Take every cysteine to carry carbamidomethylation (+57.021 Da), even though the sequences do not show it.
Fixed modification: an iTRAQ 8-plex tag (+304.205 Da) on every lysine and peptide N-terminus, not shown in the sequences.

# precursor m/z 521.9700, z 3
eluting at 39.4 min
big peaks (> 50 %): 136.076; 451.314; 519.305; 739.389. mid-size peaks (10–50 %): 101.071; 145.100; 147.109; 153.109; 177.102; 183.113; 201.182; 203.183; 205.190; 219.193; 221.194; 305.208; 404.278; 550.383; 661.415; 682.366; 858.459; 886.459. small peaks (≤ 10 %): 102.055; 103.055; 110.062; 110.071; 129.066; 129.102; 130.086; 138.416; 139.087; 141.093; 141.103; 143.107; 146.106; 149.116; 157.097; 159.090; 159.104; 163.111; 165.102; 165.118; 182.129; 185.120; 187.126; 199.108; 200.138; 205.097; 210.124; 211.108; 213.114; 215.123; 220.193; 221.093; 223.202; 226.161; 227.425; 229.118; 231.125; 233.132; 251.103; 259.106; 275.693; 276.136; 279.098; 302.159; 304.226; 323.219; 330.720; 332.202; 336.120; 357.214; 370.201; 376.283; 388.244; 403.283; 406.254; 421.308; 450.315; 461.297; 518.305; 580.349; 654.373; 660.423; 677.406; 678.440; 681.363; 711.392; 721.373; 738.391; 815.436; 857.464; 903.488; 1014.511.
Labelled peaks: 101.071 -> immonium Q, 136.076 -> immonium Y, 177.102 -> int. GF-CO, 205.097 -> int. GF, 221.093 -> int. YG, 226.161 -> y1++, 251.103 -> int. DY-CO, 275.693 -> y2++, 279.098 -> int. DY, 305.208 -> intact tag, 376.283 -> a1, 404.278 -> b1, 451.314 -> y1, 519.305 -> b2, 550.383 -> y2, 654.373 -> a3, 661.415 -> y3-NH3, 678.440 -> y3, 682.366 -> b3, 711.392 -> a4, 721.373 -> b4-H2O, 739.389 -> b4, 858.459 -> a5, 886.459 -> b5, 1014.511 -> b6
Candidate sequences:
#1 VDYGFQVK, probability 99%
Molecular formula: C59[13C]14H114N16[15N]2O19
Calculated mass: 1562.8918 Da
Precursor mass error: -2.3 ppm
Backbone bonds with an ion: 7 of 7
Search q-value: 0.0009
Protein match: Uncharacterized protein (LOC102189753, A0A452FKE5)

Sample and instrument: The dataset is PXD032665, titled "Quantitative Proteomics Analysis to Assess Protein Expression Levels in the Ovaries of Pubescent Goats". The analysed material came from Capra hircus. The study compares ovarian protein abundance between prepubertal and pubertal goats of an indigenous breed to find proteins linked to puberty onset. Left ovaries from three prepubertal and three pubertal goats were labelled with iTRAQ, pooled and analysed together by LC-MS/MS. Conditions of this sample: strain: Anhui white goat; material: ovary; itraq mix: prepubertal and pubertal ovaries. Enzyme used for proteolysis: trypsin. The data come from Q Exactive HF.